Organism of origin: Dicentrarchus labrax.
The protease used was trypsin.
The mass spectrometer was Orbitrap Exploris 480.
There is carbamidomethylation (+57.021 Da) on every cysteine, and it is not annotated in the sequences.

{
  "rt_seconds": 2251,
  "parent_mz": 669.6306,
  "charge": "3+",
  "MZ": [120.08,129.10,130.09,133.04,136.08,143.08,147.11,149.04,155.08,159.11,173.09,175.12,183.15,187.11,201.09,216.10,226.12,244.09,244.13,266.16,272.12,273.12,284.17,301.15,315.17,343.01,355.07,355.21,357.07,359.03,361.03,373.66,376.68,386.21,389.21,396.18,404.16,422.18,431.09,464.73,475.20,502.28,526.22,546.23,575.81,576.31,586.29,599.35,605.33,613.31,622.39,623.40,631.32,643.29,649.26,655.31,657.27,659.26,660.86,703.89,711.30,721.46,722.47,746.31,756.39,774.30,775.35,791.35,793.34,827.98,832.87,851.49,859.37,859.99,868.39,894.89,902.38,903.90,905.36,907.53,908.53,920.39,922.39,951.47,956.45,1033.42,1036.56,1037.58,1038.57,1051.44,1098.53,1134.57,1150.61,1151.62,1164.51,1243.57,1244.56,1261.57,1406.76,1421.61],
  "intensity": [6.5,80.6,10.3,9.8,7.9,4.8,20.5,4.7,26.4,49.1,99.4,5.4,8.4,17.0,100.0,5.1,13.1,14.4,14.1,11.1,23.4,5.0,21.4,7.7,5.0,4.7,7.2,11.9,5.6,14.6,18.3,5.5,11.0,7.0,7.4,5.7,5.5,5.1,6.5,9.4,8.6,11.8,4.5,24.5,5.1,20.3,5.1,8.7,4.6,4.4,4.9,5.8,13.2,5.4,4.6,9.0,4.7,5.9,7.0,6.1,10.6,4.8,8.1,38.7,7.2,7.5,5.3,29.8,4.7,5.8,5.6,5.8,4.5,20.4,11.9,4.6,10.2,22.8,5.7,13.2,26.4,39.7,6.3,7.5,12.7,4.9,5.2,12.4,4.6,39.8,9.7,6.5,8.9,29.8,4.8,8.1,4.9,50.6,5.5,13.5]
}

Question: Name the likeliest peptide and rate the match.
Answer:
1. AEAADKCPLMECEFAHK | 99%

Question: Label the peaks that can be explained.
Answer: imm. F (120.08), y1-18 (129.10), y1-17 (130.09), imm. C(cam) (133.04), int AA (143.08), y1 (147.11), a2 (173.09), b2 (201.09), a3 (244.13), y2-18 (266.16), b3 (272.12), y2 (284.17), int ADK (315.17), y3 (355.21), b7^2 (373.66), y6^2 (396.18), int DKC (404.16), b8^2 (422.18), int ADKC (475.20), y4 (502.28), y8^2 (526.22), b6 (586.29), y5-18 (613.31), y5 (631.32), y11^2 (711.30), b7 (746.31), y12^2 (775.35), y6 (791.35), y13^2 (832.87), y14-18^2 (859.37), y14^2 (868.39), y15-18^2 (894.89), y7-18 (902.38), y15^2 (903.90), y7 (920.39), b16-17^2 (922.39), b9 (956.45), y8-18 (1033.42), y8 (1051.44), y9 (1164.51), y10-18 (1243.57), y10-17 (1244.56), y10 (1261.57), y11 (1421.61)

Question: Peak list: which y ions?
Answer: y1, y2, y3, y4, y5, y6, y7, y8, y9, y10, y11, y12, y13, y14 and y15.

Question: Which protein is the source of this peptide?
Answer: Cystatin fetuin-B-type domain-containing protein (A0A8P4G3X5), residues 217 to 233.

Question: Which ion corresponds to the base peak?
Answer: Peak at m/z 201.09, assigned b2: the first 2 residues (AE), charge 1+.

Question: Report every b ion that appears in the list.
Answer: b2, b3, b6, b7, b8 and b9.